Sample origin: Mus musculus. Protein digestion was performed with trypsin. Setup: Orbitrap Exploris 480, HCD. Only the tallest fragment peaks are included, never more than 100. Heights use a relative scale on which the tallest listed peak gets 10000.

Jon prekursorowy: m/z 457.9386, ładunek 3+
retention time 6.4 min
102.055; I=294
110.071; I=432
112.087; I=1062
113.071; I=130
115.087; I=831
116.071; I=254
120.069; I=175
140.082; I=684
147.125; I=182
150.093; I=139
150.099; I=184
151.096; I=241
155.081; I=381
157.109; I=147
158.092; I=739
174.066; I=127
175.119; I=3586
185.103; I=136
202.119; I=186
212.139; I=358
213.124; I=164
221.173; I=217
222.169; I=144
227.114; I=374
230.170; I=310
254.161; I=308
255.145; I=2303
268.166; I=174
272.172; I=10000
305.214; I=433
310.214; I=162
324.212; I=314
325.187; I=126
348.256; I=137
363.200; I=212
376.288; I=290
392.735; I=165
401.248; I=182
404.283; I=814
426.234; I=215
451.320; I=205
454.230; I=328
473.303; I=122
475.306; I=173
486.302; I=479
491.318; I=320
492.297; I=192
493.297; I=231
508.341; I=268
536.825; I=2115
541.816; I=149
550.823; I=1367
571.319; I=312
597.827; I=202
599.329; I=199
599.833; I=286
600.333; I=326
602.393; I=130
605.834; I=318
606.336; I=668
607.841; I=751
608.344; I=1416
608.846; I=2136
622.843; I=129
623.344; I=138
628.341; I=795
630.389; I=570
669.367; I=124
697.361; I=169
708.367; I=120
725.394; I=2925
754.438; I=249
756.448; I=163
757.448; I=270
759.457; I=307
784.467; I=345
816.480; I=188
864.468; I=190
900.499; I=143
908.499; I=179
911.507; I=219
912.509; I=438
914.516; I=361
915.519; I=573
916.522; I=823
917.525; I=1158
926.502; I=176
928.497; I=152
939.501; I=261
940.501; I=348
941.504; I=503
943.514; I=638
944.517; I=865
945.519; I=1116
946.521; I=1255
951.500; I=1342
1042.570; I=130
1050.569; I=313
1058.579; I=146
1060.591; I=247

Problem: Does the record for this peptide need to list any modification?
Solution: Yes, the peptide carries a TMTpro tag on the N-terminus.

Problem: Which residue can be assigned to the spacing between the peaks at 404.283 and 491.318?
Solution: The gap is 87.035, which matches serine (S), residue mass 87.032.

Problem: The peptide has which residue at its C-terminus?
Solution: R, that is, arginine.

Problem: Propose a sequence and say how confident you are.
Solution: (tmtpro)-VSRPGLGEPR
Conf.: high

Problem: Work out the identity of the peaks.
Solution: immonium E 102.055, immonium R-NH3 112.087, internal-PG 155.081, y1-H2O+ 157.109, y1-NH3+ 158.092, y1+ 175.119, y2-H2O+ 254.161, y2-NH3+ 255.145, internal-PGL 268.166, y2+ 272.172, intact tag 305.214, b3++ 324.212, internal-PGLG 325.187, y7++ 363.200, a1+ 376.288, b5-NH3++ 392.735, b5++ 401.248, b1+ 404.283, internal-PGLGE 454.230, b2-H2O+ 473.303, b7++ 486.302, b2+ 491.318, b8-H2O++ 541.816, b8++ 550.823, y5+ 571.319, y6+ 628.341, b3-NH3+ 630.389, y7-NH3+ 708.367, y7+ 725.394, b5-NH3+ 784.467, y8-NH3+ 864.468, y9-NH3+ 951.500

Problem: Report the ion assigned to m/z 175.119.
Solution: m/z 175.119: y1+, the last residue (R), charge 1+.